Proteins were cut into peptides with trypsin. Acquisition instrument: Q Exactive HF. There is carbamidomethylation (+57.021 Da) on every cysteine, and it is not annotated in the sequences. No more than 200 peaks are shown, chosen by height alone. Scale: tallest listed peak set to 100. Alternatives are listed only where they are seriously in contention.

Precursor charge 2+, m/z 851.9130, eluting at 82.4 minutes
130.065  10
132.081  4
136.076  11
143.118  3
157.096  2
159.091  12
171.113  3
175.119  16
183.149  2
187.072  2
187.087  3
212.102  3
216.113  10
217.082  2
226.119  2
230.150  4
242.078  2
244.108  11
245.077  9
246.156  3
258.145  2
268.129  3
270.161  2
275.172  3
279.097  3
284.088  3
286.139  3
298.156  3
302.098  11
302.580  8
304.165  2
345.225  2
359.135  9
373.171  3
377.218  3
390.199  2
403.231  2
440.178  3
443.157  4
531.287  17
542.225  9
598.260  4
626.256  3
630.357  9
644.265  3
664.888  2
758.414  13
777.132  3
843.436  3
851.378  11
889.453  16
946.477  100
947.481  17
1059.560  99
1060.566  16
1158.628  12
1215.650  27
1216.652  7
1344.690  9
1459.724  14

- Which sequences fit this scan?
  GWDEGVIGMQVGEVAR
Probability correct: 99%

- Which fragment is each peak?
  143.12 internal IG-CO; 157.10 internal GV; 159.09 Imm-W; 171.11 internal IG; 175.12 y1; 187.07 internal EG; 216.11 a2; 217.08 internal DE-CO; 244.11 b2; 245.08 internal DE; 246.16 y2; 268.13 internal EGV-H2O; 284.09 internal DEG-H2O; 286.14 internal EGV; 302.10 internal DEG; 345.23 y3; 359.14 b3; 531.29 y5; 626.26 b6-H2O; 630.36 y6; 644.27 b6; 758.41 y7; 889.45 y8; 946.48 y9; 947.48 y9 iso1; 1059.56 y10; 1060.57 y10 iso1; 1158.63 y11; 1215.65 y12; 1216.65 y12 iso1; 1344.69 y13; 1459.72 y14

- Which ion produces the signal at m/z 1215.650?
  The ion y12 accounts for m/z 1215.650: the last 12 residues (GVIGMQVGEVAR), charge 1+.

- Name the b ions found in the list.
  b2, b3 and b6.

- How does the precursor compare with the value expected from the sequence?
  Taking 851.9145 as the calculated m/z, the error equals -1.8 ppm.

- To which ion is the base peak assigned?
  The peak at m/z 946.477 comes from y9, that is, the last 9 residues (GMQVGEVAR), charge 1+.